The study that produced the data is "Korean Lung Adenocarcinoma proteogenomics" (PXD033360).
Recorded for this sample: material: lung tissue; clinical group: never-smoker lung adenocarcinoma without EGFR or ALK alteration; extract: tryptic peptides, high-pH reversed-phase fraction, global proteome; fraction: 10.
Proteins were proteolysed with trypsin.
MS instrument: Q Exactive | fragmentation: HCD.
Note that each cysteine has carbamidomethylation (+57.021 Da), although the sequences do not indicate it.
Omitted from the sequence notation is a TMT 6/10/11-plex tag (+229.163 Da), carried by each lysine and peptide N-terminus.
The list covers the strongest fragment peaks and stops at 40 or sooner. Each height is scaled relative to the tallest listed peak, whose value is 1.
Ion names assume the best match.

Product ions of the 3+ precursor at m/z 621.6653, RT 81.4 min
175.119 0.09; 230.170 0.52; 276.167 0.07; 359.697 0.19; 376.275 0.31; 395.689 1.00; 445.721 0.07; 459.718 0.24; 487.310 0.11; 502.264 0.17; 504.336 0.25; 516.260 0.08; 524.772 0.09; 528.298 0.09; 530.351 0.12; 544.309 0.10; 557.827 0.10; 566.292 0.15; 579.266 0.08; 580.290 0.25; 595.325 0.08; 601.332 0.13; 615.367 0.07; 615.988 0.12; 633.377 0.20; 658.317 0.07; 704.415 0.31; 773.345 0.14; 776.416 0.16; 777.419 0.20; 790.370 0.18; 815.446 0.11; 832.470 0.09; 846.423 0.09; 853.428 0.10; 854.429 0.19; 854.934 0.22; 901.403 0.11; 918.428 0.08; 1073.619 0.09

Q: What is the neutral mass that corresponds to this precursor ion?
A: Neutral mass = 3 × (m/z − 1.00728) = 1861.974 Da.

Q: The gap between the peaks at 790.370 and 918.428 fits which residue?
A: The gap is 128.058, which matches glutamine (Q), residue mass 128.059.

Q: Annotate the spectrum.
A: intact tag 230.170, y1 376.275, b4 2+ 395.689, b5 2+ 459.718, y10 3+ 502.264, y2 504.336, b6 2+ 516.260, b7 2+ 580.290, y3-H2O 615.367, precursor-NH3 3+ 615.988, y3 633.377, b3-NH3 658.317, y4 704.415, b4-NH3 773.345, b4 790.370, y5-NH3 815.446, y5 832.470, b5-NH3 901.403, b5 918.428, y7 1073.619

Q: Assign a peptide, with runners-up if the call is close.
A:
* ERCDQLQAEQK (confidence 99%)